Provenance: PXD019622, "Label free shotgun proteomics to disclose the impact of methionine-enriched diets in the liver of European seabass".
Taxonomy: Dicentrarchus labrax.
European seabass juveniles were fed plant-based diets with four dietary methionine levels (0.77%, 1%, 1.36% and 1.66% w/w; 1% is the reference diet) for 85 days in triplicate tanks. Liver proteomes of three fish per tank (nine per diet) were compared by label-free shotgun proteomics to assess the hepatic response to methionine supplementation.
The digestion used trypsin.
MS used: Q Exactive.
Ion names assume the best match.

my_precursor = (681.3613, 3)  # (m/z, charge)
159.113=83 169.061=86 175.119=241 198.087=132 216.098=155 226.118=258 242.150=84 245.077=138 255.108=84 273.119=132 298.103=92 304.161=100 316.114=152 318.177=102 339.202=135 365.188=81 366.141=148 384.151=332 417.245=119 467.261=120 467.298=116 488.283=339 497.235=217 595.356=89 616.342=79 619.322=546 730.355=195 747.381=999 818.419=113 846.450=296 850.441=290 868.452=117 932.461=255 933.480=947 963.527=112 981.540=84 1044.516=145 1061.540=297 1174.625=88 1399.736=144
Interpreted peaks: 175.12 -> y1 +R, 304.16 -> y2 +E, 417.25 -> y3 +I, 488.28 -> y4 +A, 619.32 -> y5 +M, 747.38 -> y6 +Q, 846.45 -> y7 +V, 933.48 -> y8 +S, 1061.54 -> y9 +Q, 1174.63 -> y10 +I, 1399.74 -> y12 +PQ, 868.45 -> b8, 981.54 -> b9 +I, 730.36 -> y6-NH3, 365.19 -> y6-H2O^2, 1044.52 -> y9-NH3, 169.06 -> b2-H2O, 384.15 -> b4-H2O, 497.24 -> b5-H2O, 850.44 -> b8-H2O, 963.53 -> b9-H2O, 198.09 -> internal SQ-H2O, 216.10 -> internal SQ, 226.12 -> internal PQ, 242.15 -> internal QL, 255.11 -> internal GSQ-H2O, 273.12 -> internal GSQ, 339.20 -> internal PQI, 467.26 -> internal PQIQ, 467.30 -> internal QLKP
ID: EGSQLKPQIQSVQMAIER
How sure: 0.99
Mods: none; Chemical formula: C86H148N26O29S; Monoisotopic mass: 2041.0626 Da; Error: -0.3 ppm; Explained intensity: 85%; Backbone bonds with an ion: 11 of 17; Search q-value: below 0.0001